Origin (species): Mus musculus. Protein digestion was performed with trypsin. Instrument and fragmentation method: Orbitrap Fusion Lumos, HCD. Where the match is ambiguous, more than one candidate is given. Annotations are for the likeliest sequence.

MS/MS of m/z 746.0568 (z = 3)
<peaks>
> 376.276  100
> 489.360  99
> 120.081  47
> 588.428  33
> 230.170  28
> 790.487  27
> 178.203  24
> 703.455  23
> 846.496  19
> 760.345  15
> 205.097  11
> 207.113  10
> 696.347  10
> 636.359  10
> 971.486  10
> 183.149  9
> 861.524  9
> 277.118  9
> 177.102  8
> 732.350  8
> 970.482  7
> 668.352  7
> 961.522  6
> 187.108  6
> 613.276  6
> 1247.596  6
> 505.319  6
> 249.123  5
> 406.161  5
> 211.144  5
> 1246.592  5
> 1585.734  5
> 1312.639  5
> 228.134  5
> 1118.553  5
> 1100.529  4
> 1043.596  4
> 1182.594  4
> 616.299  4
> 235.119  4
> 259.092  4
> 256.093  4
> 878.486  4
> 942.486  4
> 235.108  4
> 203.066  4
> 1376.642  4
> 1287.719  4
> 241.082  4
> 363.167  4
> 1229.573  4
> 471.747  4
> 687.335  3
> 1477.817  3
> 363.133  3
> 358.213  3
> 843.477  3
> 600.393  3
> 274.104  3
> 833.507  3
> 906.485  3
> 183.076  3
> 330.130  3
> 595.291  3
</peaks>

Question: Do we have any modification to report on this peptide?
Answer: Yes, it is modified: oxidation on M4 and a TMT 6/10/11-plex tag on K17.

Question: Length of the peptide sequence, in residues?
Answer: Its length is 17 residues.

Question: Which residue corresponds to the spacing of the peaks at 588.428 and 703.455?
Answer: A difference of 115.027 is observed; it matches aspartate (D), residue mass 115.027.

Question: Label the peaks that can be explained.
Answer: 376.276 is y1 +K(tmt), 489.360 is y2 +I, 588.428 is y3 +V, 703.455 is y4 +D, 790.487 is y5 +S, 861.524 is y6 +A, 235.108 is b2 +FS, 363.167 is b3 +Q, 760.345 is b6 +M(ox)LH, 970.482 is b8 +PI, 1246.592 is b10 +FE, 696.347 is b6-CH4SO, 906.485 is b8-CH4SO, 1100.529 is b9-NH3, 1182.594 is b10-CH4SO, 1229.573 is b10-NH3, 207.113 is a2, 732.350 is a6, 942.486 is a8, 183.149 is internal PI-CO, 203.066 is internal SD, 211.144 is internal PI, 235.119 is internal HP, 241.082 is internal EE-H2O, 249.123 is internal FE-CO, 256.093 is internal ASD-H2O, 259.092 is internal EE, 274.104 is internal ASD, 277.118 is internal FE, 330.130 is internal EEA, 358.213 is internal PIF, 363.133 is internal SQM(ox), 406.161 is internal FEE, 616.299 is internal PIFEE, 687.335 is internal PIFEEA, 120.081 is immonium F, 230.170 is cleaved tag, 1247.596 is b10 iso1

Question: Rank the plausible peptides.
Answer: FSQM(ox)LHPIFEEASDVIK(tmt)
Estimated probability: 95%
Competing matches: none found